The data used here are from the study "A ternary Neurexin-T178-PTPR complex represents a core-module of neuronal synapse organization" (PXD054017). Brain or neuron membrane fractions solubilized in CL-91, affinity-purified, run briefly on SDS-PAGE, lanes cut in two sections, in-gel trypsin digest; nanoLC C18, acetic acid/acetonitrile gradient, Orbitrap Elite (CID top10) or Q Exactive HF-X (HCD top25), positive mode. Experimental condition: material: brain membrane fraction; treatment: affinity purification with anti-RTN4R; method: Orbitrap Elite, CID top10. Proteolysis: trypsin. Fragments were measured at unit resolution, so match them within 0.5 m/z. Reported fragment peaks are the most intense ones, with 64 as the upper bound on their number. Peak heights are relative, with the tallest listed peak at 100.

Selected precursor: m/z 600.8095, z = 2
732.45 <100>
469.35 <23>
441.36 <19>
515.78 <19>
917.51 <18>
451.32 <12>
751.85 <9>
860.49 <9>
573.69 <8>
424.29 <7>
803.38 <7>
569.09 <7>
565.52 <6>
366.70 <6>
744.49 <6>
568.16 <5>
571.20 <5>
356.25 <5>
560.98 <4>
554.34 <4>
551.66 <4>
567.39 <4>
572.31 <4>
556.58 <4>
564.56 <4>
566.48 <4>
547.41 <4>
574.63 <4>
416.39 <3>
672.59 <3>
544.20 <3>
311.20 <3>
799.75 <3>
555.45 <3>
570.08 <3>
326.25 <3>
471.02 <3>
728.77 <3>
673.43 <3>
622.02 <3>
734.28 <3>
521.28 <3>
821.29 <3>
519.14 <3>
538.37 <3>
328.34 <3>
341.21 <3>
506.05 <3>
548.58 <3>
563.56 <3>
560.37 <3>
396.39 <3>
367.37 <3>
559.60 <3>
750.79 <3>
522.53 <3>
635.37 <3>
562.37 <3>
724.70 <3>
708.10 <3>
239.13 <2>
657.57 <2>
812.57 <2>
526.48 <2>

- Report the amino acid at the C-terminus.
  Residue: arginine (R).

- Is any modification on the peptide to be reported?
  Yes, this peptide carries carbamidomethylation on C9.

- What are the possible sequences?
  #1 GLLGGAPGC[Carbamidomethyl]TAAR [confident, 99%]

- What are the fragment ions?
  341.21 [b4] | 441.36 [a6] | 451.32 [b6-H2O] | 469.35 [b6] | 515.78 [y11++] | 560.37 [y5-H2O] | 635.37 [y6] | 732.45 [y7] | 803.38 [y8] | 860.49 [y9] | 917.51 [y10]

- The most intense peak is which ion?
  The ion y7 gives the peak at m/z 732.45; it corresponds to the last 7 residues (PGCTAAR), charge 1+.